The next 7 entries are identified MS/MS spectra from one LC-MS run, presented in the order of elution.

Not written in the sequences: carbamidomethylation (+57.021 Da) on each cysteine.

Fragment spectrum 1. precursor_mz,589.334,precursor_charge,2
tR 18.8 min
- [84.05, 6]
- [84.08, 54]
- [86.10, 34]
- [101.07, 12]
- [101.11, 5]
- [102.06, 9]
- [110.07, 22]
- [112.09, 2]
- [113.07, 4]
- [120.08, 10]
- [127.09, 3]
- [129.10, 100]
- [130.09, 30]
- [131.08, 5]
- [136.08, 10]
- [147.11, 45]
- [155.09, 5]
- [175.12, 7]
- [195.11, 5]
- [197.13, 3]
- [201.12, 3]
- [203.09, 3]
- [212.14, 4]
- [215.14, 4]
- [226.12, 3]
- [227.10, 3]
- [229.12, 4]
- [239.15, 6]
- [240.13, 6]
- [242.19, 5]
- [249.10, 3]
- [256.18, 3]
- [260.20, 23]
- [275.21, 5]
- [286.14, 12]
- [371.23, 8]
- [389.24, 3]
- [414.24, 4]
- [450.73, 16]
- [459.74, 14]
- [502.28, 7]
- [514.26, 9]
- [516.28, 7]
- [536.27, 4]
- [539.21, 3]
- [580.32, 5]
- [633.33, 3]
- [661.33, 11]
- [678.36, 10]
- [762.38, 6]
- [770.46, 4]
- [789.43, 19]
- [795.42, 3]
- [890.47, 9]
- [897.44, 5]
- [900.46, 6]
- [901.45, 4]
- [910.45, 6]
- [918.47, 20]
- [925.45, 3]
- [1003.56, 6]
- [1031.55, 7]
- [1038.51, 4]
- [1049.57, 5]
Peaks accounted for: {"84.05": "E-H2O immonium", "84.08": "K-NH3 immonium", "86.10": "L/I immonium", "101.11": "K immonium", "102.06": "E immonium", "112.09": "R-NH3 immonium", "120.08": "F immonium", "129.10": "y1-H2O+", "130.09": "y1-NH3+", "147.11": "y1+", "239.15": "b2-NH3+", "242.19": "y2-H2O+", "256.18": "b2+", "260.20": "y2+", "371.23": "y3-H2O+", "389.24": "y3+", "450.73": "b7-H2O++", "459.74": "b7++", "514.26": "b4+", "516.28": "b8++", "580.32": "precursor-H2O++", "633.33": "a5+", "661.33": "b5+", "789.43": "b6+", "890.47": "a7+", "900.46": "b7-H2O+", "918.47": "b7+", "1003.56": "a8+", "1031.55": "b8+"}
Ranked matches:
1) VREEFKELK (99%)
Matched intensity: 71%

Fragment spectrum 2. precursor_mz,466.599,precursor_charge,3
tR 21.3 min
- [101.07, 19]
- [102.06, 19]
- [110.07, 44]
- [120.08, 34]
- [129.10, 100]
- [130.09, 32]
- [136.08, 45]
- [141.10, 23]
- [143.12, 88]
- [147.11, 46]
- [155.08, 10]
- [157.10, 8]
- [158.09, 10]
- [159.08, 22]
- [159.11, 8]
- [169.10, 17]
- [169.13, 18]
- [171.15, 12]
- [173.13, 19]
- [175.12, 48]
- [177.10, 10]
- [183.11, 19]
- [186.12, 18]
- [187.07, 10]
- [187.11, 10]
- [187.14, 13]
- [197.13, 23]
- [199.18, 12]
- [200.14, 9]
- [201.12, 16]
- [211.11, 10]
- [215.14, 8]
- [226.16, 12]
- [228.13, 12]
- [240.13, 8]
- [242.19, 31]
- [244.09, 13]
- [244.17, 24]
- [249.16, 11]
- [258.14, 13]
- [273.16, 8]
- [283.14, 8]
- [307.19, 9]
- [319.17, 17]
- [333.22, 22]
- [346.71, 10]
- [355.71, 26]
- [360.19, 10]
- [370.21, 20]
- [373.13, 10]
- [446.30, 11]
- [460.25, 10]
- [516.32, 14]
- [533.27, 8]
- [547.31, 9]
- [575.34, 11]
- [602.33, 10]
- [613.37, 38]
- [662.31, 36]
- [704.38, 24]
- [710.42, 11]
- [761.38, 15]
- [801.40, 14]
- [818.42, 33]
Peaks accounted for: {"129.10": "y1-H2O+", "130.09": "y1-NH3+", "136.08": "Y immonium", "141.10": "a2+", "147.11": "y1+", "169.10": "b2+", "226.16": "y2-H2O+", "240.13": "LGS-H2O internal", "244.17": "y2+", "258.14": "LGS internal", "273.16": "SGK internal", "307.19": "y6++", "346.71": "y7-H2O++", "355.71": "y7++", "360.19": "PVY internal", "370.21": "PSGK internal", "516.32": "y5+", "613.37": "y6+", "710.42": "y7+"}
Ranked matches:
1) APVYLGSPPSGKPK (90%)
Matched intensity: 36%

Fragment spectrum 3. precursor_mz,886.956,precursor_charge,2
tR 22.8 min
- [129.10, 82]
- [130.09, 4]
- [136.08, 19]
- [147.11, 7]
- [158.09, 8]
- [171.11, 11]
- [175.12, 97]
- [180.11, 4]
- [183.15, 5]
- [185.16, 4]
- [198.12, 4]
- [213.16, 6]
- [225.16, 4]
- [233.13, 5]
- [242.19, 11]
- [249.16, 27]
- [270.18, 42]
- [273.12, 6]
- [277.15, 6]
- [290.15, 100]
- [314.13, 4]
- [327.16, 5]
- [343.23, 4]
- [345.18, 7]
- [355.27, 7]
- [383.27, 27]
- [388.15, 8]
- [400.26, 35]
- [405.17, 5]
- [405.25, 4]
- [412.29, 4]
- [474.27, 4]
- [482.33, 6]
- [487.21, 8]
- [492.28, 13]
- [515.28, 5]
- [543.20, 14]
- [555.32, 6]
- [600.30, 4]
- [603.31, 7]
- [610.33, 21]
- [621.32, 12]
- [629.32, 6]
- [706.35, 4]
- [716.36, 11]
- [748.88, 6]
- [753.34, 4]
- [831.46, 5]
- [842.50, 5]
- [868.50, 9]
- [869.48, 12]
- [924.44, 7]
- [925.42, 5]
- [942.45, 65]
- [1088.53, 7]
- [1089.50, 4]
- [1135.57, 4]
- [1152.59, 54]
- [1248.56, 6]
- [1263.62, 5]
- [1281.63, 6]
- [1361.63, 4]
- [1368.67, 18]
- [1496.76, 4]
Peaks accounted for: {"129.10": "y1-H2O+", "130.09": "y1-NH3+", "136.08": "Y immonium", "147.11": "y1+", "249.16": "a2+", "277.15": "b2+", "314.13": "SEP internal", "327.16": "KSE-H2O internal", "343.23": "y3+", "345.18": "KSE internal", "400.26": "y4+", "405.25": "b3+", "474.27": "b4-H2O+", "492.28": "b4+", "515.28": "y5+", "543.20": "PESND internal", "603.31": "b5-H2O+", "621.32": "b5+", "629.32": "y6+", "716.36": "y7+", "748.88": "y14++", "831.46": "b7+", "924.44": "y9-H2O+", "925.42": "y9-NH3+", "942.45": "y9+", "1135.57": "y11-NH3+", "1152.59": "y11+", "1263.62": "y12-H2O+", "1281.63": "y12+", "1368.67": "y13+", "1496.76": "y14+"}
Ranked matches:
1) YLKSEPIPESNDGPVK (99%)
Matched intensity: 50%

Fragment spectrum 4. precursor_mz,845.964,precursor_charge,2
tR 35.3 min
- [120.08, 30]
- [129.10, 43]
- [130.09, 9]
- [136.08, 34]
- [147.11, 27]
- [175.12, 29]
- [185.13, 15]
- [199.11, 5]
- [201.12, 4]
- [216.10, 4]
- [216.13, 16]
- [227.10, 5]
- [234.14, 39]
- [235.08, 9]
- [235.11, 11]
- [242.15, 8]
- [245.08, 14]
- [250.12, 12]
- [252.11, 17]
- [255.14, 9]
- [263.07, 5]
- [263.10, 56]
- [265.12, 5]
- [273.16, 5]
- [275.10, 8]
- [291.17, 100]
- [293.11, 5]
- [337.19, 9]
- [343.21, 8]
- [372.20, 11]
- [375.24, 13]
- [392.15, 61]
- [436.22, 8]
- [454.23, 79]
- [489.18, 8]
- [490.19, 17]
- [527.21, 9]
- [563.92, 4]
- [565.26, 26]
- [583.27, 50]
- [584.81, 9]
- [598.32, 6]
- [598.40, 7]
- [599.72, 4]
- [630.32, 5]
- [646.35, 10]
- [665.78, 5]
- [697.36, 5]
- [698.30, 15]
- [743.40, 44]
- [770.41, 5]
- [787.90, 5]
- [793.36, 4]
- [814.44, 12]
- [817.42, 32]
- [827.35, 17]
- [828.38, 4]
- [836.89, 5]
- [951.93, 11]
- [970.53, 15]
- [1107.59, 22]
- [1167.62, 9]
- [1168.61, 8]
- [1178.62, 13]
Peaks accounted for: {"175.12": "y1+", "185.13": "b2+", "255.14": "y2-NH3+", "343.21": "y3+", "697.36": "y13++", "770.41": "y7+", "970.53": "y9+", "1107.59": "y10+", "1178.62": "y11+"}
Ranked matches:
1) LALSQAHSLVQAEAPR (90%)
Matched intensity: 11%

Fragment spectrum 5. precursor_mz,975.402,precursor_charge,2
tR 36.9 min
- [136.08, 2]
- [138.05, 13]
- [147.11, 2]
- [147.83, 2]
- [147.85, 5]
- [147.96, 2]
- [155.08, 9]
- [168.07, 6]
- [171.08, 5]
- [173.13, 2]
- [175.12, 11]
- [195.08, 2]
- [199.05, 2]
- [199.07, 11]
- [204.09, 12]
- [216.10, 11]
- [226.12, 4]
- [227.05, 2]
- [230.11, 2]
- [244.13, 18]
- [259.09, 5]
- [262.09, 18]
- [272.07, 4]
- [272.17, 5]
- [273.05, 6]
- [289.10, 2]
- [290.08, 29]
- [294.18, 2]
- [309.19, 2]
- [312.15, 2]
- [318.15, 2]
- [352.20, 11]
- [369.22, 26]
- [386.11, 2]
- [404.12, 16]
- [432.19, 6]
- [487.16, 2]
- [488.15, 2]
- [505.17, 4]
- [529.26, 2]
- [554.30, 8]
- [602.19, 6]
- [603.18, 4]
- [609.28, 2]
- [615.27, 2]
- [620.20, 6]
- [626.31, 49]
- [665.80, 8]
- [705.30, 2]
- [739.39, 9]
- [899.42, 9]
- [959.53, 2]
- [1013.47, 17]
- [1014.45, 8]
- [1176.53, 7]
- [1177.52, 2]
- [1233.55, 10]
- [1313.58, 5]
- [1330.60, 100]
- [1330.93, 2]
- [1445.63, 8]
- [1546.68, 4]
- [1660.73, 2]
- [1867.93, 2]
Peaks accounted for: {"136.08": "Y immonium", "155.08": "PG internal", "175.12": "y1+", "216.10": "NT internal", "262.09": "a2+", "272.07": "b2-H2O+", "272.17": "y2+", "290.08": "b2+", "318.15": "PGY internal", "352.20": "y3-NH3+", "369.22": "y3+", "386.11": "b3-H2O+", "404.12": "b3+", "432.19": "PGYN internal", "487.16": "b4-H2O+", "488.15": "b4-NH3+", "505.17": "b4+", "529.26": "y4+", "602.19": "b5-H2O+", "603.18": "b5-NH3+", "609.28": "y5-NH3+", "620.20": "b5+", "626.31": "y5+", "665.80": "y11++", "705.30": "PGYNCL internal", "739.39": "y6+", "899.42": "y7+", "1013.47": "y8+", "1176.53": "y9+", "1233.55": "y10+", "1313.58": "y11-NH3+", "1330.60": "y11+", "1445.63": "y12+", "1546.68": "y13+", "1660.73": "y14+"}
Ranked matches:
1) CENTDPGYNCLPCPPR (99%)
Matched intensity: 75%

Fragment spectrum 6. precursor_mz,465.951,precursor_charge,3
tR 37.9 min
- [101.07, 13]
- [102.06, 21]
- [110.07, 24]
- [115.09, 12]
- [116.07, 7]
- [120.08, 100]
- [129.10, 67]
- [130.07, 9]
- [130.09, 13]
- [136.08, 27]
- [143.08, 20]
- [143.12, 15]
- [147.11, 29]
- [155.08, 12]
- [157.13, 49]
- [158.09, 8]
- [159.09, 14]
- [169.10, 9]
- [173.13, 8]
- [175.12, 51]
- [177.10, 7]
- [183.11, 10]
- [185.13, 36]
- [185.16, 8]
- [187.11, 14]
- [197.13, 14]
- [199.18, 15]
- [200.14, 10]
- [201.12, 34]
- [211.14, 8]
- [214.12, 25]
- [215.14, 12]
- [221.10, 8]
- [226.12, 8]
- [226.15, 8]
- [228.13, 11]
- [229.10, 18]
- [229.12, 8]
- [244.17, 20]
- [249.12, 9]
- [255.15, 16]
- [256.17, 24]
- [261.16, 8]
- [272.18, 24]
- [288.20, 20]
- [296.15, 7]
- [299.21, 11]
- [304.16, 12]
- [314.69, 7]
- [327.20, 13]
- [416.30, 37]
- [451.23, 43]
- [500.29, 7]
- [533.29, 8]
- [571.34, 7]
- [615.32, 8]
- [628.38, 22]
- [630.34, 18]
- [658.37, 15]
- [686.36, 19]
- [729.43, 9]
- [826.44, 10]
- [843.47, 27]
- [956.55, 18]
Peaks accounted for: {"129.10": "y1-H2O+", "130.09": "y1-NH3+", "147.11": "y1+", "157.13": "a2+", "185.13": "b2+", "200.14": "y3-NH3++", "214.12": "AAA internal", "256.17": "b3+", "299.21": "a4+", "314.69": "y5++", "327.20": "b4+", "416.30": "y3+", "628.38": "y5+", "729.43": "y6+", "826.44": "y7-NH3+", "843.47": "y7+", "956.55": "y8+"}
Ranked matches:
1) IAAAILNTPDLRK (99%)
Matched intensity: 34%

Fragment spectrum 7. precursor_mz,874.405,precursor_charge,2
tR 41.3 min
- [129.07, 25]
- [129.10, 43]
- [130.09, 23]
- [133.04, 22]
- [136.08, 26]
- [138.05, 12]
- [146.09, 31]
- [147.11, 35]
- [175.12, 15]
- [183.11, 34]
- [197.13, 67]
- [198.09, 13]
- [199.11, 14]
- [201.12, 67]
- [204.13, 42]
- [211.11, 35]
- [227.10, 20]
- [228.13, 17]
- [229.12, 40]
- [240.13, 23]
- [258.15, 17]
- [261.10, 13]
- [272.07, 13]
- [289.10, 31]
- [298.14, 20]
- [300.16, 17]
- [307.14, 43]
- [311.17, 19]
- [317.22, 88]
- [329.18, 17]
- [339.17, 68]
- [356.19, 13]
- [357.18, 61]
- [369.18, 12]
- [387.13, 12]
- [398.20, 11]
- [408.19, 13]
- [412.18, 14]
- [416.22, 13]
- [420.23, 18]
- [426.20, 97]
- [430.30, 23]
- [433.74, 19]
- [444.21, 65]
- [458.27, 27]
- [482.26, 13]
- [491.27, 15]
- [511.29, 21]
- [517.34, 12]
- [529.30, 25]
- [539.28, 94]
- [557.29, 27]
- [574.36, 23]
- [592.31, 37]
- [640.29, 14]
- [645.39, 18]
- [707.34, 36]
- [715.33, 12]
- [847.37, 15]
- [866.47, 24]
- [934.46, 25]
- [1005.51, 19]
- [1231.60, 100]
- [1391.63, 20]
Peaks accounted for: {"129.10": "y1-H2O+", "130.09": "y1-NH3+", "133.04": "C(cam) immonium", "147.11": "y1+", "201.12": "a2+", "211.11": "b2-H2O+", "229.12": "b2+", "298.14": "PEA internal", "307.14": "y2+", "329.18": "a3+", "339.17": "b3-H2O+", "357.18": "b3+", "387.13": "CPE internal", "412.18": "PEAN internal", "420.23": "y3+", "444.21": "NIDT internal", "491.27": "y4+", "592.31": "y5+", "640.29": "PEANID internal", "707.34": "y6+", "934.46": "y8+", "1005.51": "y9+", "1231.60": "y11+", "1391.63": "y12+"}
Ranked matches:
1) EVQCPEANIDTALCK (99%)
Matched intensity: 45%

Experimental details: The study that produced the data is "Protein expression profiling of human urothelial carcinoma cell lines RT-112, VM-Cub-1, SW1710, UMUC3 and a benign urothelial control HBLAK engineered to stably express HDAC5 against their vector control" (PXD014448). Taxon: Homo sapiens. The study examines how stable lentiviral overexpression of HDAC5 changes the proteome of four urothelial carcinoma cell lines (RT112, VM-Cub-1, SW1710, UM-UC-3), each compared with its vector-only control. A benign immortalized urothelial cell line (HBLAK) with vector only was included as a non-cancerous reference. Experimental condition: strain: HBLAK; material: cultured cells; genotype: empty vector control; health: benign urothelial; medium: CnT-Prime epithelial culture medium. Protein cleavage by trypsin. Spectra from Q Exactive, fragmentation method HCD.